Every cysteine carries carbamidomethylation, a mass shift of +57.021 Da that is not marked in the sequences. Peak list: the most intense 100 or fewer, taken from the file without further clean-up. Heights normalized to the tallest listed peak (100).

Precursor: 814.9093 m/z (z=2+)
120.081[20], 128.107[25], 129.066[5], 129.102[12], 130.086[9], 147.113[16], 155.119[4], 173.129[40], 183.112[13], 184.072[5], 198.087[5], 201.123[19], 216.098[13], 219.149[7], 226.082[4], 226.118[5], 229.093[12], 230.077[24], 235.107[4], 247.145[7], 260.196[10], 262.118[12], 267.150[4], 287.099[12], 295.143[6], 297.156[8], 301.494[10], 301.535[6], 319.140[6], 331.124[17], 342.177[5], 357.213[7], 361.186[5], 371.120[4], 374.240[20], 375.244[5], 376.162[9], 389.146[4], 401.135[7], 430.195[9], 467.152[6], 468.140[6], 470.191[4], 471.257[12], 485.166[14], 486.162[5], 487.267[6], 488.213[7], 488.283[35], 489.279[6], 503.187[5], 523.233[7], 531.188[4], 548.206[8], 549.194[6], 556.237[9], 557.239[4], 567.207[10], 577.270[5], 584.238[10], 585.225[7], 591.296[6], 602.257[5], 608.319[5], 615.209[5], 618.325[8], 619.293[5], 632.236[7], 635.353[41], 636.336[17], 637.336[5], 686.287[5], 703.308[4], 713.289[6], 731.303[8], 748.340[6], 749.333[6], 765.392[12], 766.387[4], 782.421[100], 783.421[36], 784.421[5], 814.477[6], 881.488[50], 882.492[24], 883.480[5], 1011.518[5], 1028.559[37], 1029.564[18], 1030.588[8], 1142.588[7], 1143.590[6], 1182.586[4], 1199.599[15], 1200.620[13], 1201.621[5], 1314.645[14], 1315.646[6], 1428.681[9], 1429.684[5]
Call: VTNDGNFVFFNNLK - near certain, 99%
Monoisotopic mass: 1627.7995 Da; Mass error: +2.8 ppm; Protein: TerD family protein (OGH68_10700, A0ABY6I829)
Interpreted peaks: y1 147.11 | y2 260.20 | y3 374.24 | y4 488.28 | y5 635.35 | y6 782.42 | y7 881.49 | y8 1028.56 | y9 1142.59 | y11 1314.65 | y12 1428.68 | b2 201.12 | b4 430.20 | y1-H2O 129.10 | y1-NH3 130.09 | y3-NH3 357.21 | y4-NH3 471.26 | y5-NH3 618.33 | y6-NH3 765.39 | y8-NH3 1011.52 | y10-NH3 1182.59 | b2-H2O 183.11 | b3-H2O 297.16 | b5-NH3 470.19 | b6-NH3 584.24 | b7-NH3 731.30 | a2 173.13 | internal TN-H2O 198.09 | internal TN 216.10 | internal FV-CO 219.15 | internal NN 229.09 | internal ND 230.08 | internal FV 247.15 | internal NF 262.12 | internal FF-CO 267.15 | internal NDG 287.10 | internal FF 295.14 | internal GNF 319.14 | internal TND 331.12 | internal NNL 342.18 | internal NFV 361.19 | internal FNN 376.16 | internal FFNN 523.23 | imm F 120.08 | y3 isotope 375.24 | y6 isotope 783.42 | y6 2nd isotope 784.42 | y7 isotope 882.49 | y8 isotope 1029.56 | y9 isotope 1143.59 | y11 isotope 1315.65 | y12 isotope 1429.68

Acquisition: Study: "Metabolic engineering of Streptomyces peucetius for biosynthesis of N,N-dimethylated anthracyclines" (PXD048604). Sample source (organism): Streptomyces peucetius subsp. caesius. Proteins were cut into peptides with trypsin. Spectra were recorded on Q Exactive HF using HCD fragmentation.